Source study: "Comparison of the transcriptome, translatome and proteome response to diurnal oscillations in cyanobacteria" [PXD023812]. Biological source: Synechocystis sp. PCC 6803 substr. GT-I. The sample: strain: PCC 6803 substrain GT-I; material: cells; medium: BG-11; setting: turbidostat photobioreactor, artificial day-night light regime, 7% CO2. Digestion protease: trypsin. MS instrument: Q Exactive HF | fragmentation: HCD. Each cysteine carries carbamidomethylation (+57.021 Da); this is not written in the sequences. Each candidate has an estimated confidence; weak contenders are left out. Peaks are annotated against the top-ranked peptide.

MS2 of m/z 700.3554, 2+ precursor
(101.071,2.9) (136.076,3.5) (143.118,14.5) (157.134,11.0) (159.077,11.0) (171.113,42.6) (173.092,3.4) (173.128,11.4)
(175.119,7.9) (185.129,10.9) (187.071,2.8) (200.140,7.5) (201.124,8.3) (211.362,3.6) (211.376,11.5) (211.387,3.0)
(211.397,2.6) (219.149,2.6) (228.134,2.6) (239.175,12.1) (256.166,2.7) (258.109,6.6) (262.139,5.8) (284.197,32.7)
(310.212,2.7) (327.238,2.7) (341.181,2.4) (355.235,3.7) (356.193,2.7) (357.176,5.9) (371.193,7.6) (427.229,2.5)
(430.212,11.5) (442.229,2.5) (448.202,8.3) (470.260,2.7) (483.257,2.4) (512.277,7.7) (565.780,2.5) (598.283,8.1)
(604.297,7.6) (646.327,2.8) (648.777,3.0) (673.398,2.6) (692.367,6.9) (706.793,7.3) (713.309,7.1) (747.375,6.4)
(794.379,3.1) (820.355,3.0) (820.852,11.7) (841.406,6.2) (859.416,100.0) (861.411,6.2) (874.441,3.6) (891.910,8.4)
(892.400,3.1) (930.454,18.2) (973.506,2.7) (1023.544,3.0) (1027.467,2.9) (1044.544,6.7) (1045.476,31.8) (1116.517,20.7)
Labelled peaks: {"262.139": "y2", "448.202": "y4", "604.297": "y6", "859.416": "y9", "430.212": "y9++", "930.454": "y10", "1045.476": "y11", "1116.517": "y12", "171.113": "b2", "284.197": "b3", "355.235": "b4", "470.260": "b5", "1023.544": "b12", "841.406": "y9-H2O", "1027.467": "y11-H2O", "143.118": "a2", "327.238": "a4", "157.134": "int(AL-CO)", "159.077": "int(GT)", "185.129": "int(AL)", "187.071": "int(AN(deam))", "228.134": "int(GVA)", "256.166": "int(ALA)", "258.109": "int(AN(deam)A)", "371.193": "int(ALAN(deam))", "483.257": "int(PGTGVA)"}
Best match: VALAN(deam)APGTGVADDK 0.99
PTMs: deamidation on N5
Molecular formula: C59H98N16O23
Theoretical neutral mass: 1398.6991 Da
Error: -2.0 ppm
Explained intensity: 65%
Bonds covered: 9 of 14
Taxon: Synechocystis sp.
Measured neutral mass: 1398.696 Da
Order not shown by the fragments: V1-A2, P7-T9, G10-V11, D14-K15